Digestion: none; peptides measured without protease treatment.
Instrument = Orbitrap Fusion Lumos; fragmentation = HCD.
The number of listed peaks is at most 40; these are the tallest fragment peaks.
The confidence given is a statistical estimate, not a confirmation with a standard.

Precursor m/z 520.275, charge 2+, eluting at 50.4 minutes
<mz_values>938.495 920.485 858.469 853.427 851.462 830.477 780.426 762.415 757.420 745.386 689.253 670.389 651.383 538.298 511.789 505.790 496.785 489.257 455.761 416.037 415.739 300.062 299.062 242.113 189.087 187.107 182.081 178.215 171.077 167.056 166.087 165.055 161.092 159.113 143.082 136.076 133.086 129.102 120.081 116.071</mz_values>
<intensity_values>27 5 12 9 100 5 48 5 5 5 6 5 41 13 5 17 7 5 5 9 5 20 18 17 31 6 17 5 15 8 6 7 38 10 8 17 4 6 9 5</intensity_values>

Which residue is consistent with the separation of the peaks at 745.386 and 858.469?
Delta = 113.083; match: leucine or isoleucine (L/I) (residue mass 113.084).

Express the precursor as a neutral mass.
The m/z less the proton mass (1.00728), all multiplied by 2, is 1038.535 Da.

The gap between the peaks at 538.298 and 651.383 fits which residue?
The gap equals 113.085 and corresponds to leucine or isoleucine (L/I), which has a residue mass of 113.084.

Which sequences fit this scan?
TSAEIRSLY
P(correct): 99%
Could also be: none

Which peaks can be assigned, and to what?
y1 (182.081); y4 (538.298); y5 (651.383); y6 (780.426); y7 (851.462); y8 (938.495); b2 (189.087); b7 (745.386); b8 (858.469); y6-H2O (762.415); y8-H2O (920.485); b2-H2O (171.077); b3-H2O (242.113); a2 (161.092); a8 (830.477); immonium Y (136.076)